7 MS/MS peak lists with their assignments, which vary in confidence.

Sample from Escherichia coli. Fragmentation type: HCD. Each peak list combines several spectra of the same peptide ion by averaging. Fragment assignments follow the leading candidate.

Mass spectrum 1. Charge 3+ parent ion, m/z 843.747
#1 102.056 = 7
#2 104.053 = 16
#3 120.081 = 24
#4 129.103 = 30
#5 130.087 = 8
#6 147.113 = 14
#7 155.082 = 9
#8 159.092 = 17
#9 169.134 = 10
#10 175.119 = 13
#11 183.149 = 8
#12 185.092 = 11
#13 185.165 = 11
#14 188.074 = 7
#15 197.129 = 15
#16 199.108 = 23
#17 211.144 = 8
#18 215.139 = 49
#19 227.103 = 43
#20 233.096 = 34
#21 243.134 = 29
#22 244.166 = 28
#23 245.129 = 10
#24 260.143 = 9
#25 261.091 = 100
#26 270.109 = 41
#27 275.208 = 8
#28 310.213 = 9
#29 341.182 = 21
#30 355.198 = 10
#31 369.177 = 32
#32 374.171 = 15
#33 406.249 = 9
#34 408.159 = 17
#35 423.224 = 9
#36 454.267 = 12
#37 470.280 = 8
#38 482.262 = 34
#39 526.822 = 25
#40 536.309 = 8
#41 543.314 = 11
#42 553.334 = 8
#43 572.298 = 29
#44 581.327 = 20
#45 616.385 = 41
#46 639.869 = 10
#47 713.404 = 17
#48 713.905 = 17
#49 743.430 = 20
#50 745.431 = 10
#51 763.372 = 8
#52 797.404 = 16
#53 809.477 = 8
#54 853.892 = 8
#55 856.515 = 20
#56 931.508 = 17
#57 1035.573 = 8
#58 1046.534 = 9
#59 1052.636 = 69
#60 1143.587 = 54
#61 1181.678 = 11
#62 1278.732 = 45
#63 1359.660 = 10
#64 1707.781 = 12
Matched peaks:
mz,ion
147.113,y1 +K
275.208,y2 +K
406.249,y3 +M
616.385,y5 +PI
745.431,y6 +E
931.508,y7 +W
1046.534,y8 +D
1143.587,y9 +P
572.298,y9(2+)
1359.660,y11 +TD
853.892,y14(2+) +TDM
243.134,b2 +IE
129.103,y1-H2O
130.087,y1-NH3
215.139,a2
270.109,int PGD
369.177,int PGDV
470.280,int PIMK
482.262,int PGDVL
581.327,int PGDVLV
102.056,immonium E
104.053,immonium M
159.092,immonium W
Plausible peptides:
  IEPGDVLVTDMTDPDWEPIMKK	99%
PTMs: none | Elemental formula: C112H177N25O37S2 | Backbone bonds with an ion: 11 of 21

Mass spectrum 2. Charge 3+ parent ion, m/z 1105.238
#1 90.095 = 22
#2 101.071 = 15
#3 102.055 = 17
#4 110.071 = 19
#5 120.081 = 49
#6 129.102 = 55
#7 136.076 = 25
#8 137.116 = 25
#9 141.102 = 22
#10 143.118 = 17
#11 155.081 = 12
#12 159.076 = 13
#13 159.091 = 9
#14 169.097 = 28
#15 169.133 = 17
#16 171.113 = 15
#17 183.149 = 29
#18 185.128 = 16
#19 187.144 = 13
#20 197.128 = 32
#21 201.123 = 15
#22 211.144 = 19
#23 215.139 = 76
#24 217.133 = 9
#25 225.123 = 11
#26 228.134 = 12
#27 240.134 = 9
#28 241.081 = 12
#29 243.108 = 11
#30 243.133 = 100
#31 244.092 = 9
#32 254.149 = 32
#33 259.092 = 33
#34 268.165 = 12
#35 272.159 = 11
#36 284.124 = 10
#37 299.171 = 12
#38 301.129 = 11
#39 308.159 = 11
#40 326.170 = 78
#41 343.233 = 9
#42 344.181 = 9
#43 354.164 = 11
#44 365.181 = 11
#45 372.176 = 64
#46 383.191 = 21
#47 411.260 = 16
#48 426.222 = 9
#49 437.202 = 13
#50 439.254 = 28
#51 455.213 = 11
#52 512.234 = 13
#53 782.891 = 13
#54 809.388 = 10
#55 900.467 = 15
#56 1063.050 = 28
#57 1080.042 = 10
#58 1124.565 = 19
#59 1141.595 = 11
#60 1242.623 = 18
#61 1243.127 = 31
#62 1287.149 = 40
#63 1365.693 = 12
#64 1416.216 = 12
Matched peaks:
mz,ion
782.891,y13(2+)
1124.565,y20(2+)
1287.149,y23(2+) +PID
243.133,b2 +IE
225.123,b2-H2O
354.164,b3-NH3
215.139,a2
254.149,int GVP
272.159,int LTG
326.170,int PID
439.254,int PIDI
101.071,immonium Q
102.055,immonium E
120.081,immonium F
Plausible peptides:
  IEQLTGVPIDIISTGPDRTETMILRDPFDA	60%

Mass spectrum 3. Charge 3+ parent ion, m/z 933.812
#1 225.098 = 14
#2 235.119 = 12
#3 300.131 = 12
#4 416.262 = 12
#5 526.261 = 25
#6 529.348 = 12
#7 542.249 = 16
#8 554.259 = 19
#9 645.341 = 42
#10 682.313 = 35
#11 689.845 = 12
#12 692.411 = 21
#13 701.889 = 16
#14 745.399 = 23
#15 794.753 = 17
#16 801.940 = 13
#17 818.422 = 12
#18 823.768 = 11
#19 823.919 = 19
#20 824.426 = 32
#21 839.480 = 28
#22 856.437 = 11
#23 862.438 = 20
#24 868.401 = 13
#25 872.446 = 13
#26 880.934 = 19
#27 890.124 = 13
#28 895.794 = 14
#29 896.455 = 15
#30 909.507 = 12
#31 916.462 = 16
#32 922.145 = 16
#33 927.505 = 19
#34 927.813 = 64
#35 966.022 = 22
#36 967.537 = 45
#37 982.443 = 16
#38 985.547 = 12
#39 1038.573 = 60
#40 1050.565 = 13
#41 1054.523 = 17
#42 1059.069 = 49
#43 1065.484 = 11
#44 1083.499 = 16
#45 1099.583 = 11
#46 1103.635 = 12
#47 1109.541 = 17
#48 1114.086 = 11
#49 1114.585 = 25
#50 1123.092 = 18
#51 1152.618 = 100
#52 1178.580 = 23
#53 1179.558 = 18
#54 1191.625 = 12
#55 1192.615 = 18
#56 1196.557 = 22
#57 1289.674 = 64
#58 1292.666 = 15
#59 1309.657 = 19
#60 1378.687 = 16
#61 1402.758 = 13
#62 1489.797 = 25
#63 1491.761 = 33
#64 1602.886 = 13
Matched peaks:
mz,ion
416.262,y3 +LQR
529.348,y4 +L
692.411,y5 +Y
839.480,y6 +F
967.537,y7 +Q
1038.573,y8 +A
1152.618,y9 +N
1289.674,y10 +H
645.341,y10(2+)
1402.758,y11 +L
701.889,y11(2+)
1489.797,y12 +S
745.399,y12(2+)
1602.886,y13 +L
801.940,y13(2+)
862.438,y21(3+)
554.259,b5
682.313,b6 +Q
868.401,b7 +W
824.426,b14(2+)
1054.523,b18(2+)
1192.615,b20(2+) +YL
1050.565,y17-H2O(2+)
1114.585,y18-H2O(2+)
1179.558,b10-H2O
872.446,b15-H2O(2+)
526.261,a5
927.813,parent-H2O(3+)
225.098,int SH
Plausible peptides:
  ITDSHQWN(deam)TLLSLHNAQFYLLQR	99%
PTMs: deamidation on N8 | Elemental formula: C127H191N35O37 | Backbone bonds with an ion: 15 of 22

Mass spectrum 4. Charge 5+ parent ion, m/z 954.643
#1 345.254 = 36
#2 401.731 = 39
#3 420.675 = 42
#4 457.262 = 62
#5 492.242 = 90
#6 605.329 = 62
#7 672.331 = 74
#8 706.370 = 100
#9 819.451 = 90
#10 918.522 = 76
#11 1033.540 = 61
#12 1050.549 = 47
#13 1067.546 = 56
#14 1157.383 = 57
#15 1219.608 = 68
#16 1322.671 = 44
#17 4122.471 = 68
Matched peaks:
mz,ion
492.242,y4
605.329,y5 +I
706.370,y6 +T
819.451,y7 +I
918.522,y8 +V
1033.540,y9 +D
1219.608,y11 +DA
457.262,int ITIE
Plausible peptides:
  IN(deam)AAVAKDDTQIHTHMC(cam)YC(cam)EFNDIMDSIAALDADVITIETSR	30%
  INAAVAKDDTQIHTHMC(cam)YC(cam)EFN(deam)DIMDSIAALDADVITIETSR	30%

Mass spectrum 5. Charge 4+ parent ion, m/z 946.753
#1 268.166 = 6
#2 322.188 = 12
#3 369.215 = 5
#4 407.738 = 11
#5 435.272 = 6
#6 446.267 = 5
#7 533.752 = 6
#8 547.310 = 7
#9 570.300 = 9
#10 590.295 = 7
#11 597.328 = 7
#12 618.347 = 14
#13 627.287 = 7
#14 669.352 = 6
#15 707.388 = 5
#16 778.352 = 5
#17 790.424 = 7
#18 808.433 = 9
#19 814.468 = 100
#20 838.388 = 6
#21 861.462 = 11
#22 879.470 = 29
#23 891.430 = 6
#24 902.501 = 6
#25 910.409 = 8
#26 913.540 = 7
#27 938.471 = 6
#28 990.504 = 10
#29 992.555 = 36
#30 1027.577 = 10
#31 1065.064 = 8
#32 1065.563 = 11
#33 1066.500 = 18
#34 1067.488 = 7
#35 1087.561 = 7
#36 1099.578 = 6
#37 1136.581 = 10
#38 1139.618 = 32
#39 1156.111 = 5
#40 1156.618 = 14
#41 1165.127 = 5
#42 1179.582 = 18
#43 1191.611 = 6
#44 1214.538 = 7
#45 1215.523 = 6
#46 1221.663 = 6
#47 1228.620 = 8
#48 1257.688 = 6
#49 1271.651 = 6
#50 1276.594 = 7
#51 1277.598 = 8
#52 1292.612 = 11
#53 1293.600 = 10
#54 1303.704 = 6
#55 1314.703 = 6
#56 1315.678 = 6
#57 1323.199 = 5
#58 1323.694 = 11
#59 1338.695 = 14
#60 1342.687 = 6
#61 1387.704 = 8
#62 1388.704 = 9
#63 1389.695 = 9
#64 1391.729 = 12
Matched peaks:
mz,ion
446.267,y4
547.310,y5 +T
618.347,y6 +A
814.468,y8 +PV
407.738,y8(2+)
913.540,y9 +V
1027.577,y10 +N
1156.618,y11 +E
1271.651,y12 +D
1342.687,y13 +A
1323.199,y27(2+)
322.188,b3 +IAH
435.272,b4 +L
707.388,b8
808.433,b9 +T
879.470,b10 +A
992.555,b11 +I
1139.618,b12 +F
1065.064,b23(2+)
1165.127,b25(2+) +SL
1221.663,b26(2+) +L
1314.703,b28(2+) +AD
790.424,b9-H2O
861.462,b10-H2O
1099.578,b24-H2O(2+)
1156.111,b25-H2O(2+)
268.166,int PVA
369.215,int PVAT
597.328,int PVATVE
1065.563,b23(2+) iso1
1323.694,y27(2+) iso1
Plausible peptides:
  IAHLGGSATAIFPAGGATGEHLVSLLADENVPVATVEAK	90%
PTMs: none | Elemental formula: C168H271N45O54 | Backbone bonds with an ion: 18 of 38

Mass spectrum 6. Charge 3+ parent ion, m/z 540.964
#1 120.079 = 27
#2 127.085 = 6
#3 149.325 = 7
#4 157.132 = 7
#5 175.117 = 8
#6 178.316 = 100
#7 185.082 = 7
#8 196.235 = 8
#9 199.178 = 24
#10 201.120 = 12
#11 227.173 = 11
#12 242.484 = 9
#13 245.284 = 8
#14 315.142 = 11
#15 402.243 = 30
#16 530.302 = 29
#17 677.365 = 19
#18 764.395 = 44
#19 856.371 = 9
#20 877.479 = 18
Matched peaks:
mz,ion
175.117,y1 +R
402.243,y4 +GGI
530.302,y5 +Q
677.365,y6 +F
764.395,y7 +S
877.479,y8 +L
227.173,b2 +II
199.178,a2
201.120,int LS
120.079,immonium F
Plausible peptides:
  IIN(deam)IASMLSFQGGIR	99%
PTMs: deamidation on N3 | Elemental formula: C72H121N19O21S | Backbone bonds with an ion: 7 of 14

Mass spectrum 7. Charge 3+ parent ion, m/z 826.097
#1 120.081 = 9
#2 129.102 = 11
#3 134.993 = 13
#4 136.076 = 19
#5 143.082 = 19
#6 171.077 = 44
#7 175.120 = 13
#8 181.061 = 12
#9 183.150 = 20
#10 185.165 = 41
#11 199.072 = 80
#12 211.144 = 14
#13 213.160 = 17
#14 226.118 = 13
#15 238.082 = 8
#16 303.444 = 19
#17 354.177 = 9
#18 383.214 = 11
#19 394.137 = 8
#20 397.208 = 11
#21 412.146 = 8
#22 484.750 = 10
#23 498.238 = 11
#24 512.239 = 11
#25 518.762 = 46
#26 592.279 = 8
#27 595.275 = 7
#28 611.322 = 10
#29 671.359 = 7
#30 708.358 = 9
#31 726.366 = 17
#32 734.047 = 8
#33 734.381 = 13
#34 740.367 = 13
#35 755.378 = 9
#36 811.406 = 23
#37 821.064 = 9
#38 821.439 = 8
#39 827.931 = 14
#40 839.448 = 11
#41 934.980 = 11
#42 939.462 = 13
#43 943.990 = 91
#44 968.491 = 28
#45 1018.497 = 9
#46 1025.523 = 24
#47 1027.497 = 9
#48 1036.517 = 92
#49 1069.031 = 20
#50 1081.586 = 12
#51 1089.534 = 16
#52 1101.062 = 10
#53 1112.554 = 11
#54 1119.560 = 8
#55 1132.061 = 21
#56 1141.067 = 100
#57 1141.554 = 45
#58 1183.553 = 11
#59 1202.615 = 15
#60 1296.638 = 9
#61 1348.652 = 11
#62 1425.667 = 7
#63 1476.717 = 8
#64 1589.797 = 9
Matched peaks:
mz,ion
175.120,y1 +R
383.214,y3 +AH
498.238,y4 +D
611.322,y5 +I
740.367,y6 +E
811.406,y7 +A
939.462,y8 +Q
1036.517,y9 +P
518.762,y9(2+)
1183.553,y10 +M(ox)
592.279,y10(2+)
1296.638,y11 +L
1425.667,y12 +E
1027.497,y18(2+)
755.378,y20(3+) +PL
213.160,b2 +IV
1018.497,y9-H2O
1119.560,y10-CH4SO
185.165,a2
397.208,int PLAD
512.239,int PLADD
Plausible peptides:
  IVPLADDTILELM(ox)PQAEIDAHR	99%
PTMs: oxidation on M13 | Elemental formula: C108H178N28O36S | Backbone bonds with an ion: 13 of 21